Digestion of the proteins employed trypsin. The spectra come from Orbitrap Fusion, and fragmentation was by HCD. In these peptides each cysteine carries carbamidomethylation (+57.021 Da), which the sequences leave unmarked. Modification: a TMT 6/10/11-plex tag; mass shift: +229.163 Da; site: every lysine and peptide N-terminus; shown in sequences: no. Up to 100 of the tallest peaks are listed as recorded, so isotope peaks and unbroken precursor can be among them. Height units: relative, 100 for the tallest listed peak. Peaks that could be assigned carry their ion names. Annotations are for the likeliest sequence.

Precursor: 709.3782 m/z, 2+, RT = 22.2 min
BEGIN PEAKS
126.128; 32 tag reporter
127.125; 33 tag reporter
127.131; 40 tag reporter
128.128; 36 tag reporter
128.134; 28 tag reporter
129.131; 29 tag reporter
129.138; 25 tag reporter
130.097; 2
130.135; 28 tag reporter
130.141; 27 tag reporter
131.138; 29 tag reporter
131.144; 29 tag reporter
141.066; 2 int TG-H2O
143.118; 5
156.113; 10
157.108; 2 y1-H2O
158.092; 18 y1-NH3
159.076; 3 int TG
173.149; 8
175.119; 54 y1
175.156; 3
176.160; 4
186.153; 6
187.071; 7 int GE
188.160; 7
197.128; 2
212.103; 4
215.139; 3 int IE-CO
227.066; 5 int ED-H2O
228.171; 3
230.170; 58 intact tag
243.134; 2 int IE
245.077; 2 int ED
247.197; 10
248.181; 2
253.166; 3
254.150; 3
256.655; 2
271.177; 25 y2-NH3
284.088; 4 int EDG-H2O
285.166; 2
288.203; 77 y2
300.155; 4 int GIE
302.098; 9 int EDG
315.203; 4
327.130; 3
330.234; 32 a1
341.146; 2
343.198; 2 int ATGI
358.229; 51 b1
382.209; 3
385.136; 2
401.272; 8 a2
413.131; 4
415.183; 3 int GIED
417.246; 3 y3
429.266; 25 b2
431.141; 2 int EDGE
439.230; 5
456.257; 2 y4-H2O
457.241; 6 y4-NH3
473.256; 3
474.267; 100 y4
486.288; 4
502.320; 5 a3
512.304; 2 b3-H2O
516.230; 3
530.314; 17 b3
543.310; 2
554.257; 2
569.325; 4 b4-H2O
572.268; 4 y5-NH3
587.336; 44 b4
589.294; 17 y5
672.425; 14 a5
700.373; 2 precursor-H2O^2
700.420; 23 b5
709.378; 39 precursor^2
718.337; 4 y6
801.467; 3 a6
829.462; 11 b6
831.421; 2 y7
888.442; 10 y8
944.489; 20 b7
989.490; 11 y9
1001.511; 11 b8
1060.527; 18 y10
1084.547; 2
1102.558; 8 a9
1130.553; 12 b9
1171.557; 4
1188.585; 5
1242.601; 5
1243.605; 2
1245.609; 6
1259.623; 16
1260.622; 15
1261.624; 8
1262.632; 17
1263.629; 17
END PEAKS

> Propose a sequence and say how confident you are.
{"QATGIEDGELR": "very high"}